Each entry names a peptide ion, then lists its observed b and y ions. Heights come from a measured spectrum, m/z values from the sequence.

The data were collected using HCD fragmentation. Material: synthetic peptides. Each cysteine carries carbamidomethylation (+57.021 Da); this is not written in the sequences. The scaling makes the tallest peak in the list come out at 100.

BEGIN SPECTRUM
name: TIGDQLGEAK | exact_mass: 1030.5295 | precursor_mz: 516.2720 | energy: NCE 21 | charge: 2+
# m/z  Relative  Annotation
215.1390  48  b2
218.1499  3  y2
272.1605  2  b3
387.1874  2  b4
404.2140  4  y4
409.2061  1  y8++
465.7482  6  y9++
517.2980  3  y5
628.3301  1  b6
645.3566  3  y6
760.3835  3  y7
814.3941  1  b8
817.4050  100  y8
END SPECTRUM

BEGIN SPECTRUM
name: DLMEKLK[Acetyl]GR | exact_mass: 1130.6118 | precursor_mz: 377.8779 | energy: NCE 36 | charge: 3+
# m/z  Relative  Annotation
175.1190  14  y1
229.1183  7  b2
232.1404  27  y2
258.1686  1  y4++
322.2161  18  y5++
386.7374  1  y6++
402.2459  54  y3
452.2577  4  y7++
515.3300  100  y4
643.4250  45  y5
772.4676  25  y6
END SPECTRUM

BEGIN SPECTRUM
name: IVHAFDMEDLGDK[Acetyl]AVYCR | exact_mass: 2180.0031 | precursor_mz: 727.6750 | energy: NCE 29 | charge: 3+
# m/z  Relative  Annotation
175.1190  17  y1
299.1443  1  y4++
335.1496  21  y2
350.2187  16  b3
419.7156  10  y6++
421.2558  14  b4
472.2207  3  b8++
477.2291  2  y7++
498.2129  99  y3
505.7398  2  y8++
529.7342  11  b9++
562.2819  6  y9++
568.3242  8  b5
597.2814  73  y4
668.3185  100  y5
683.3511  20  b6
757.3532  5  b13++
792.8718  2  b14++
814.3916  18  b7
838.4240  28  y6
943.4342  14  b8
953.4509  19  y7
1010.4724  60  y8
1058.4612  60  b9
1123.5564  4  y9
1228.5667  7  b11
1238.5834  2  y10
1343.5936  12  b12
END SPECTRUM